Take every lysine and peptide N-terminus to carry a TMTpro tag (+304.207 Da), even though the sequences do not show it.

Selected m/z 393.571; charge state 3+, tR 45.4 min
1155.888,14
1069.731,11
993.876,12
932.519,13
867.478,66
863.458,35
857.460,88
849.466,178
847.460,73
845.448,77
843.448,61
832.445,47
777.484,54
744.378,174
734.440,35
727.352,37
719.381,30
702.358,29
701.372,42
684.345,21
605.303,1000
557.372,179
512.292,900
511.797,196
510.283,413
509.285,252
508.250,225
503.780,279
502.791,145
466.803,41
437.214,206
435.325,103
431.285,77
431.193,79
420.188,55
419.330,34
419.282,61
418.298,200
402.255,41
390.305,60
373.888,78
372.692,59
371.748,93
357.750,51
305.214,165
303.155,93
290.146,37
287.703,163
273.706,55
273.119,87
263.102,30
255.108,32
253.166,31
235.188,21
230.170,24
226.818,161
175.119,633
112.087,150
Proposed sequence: LRPAFDR
Estimated confidence: 99%
Theoretical neutral mass: 1177.6892 Da; Matched intensity: 50%; Cleavages seen: 6 of 6; Residues whose order the peaks leave open: none
Ion assignments: 175.119 [y1], 290.146 [y2], 437.214 [y3], 508.250 [y4], 605.303 [y5], 303.155 [y5(2+)], 418.298 [b1], 287.703 [b2(2+)], 371.748 [b4(2+)], 502.791 [b6(2+)], 273.119 [y2-17], 420.188 [y3-17], 744.378 [y6-17], 372.692 [y6-17(2+)], 557.372 [b2-17], 390.305 [a1], 263.102 [internal FD], 431.193 [internal PAFD], 112.087 [immonium R-17], 305.214 [tag ion]

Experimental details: Enzymatic digestion was performed using trypsin. Measured on Orbitrap Fusion Lumos.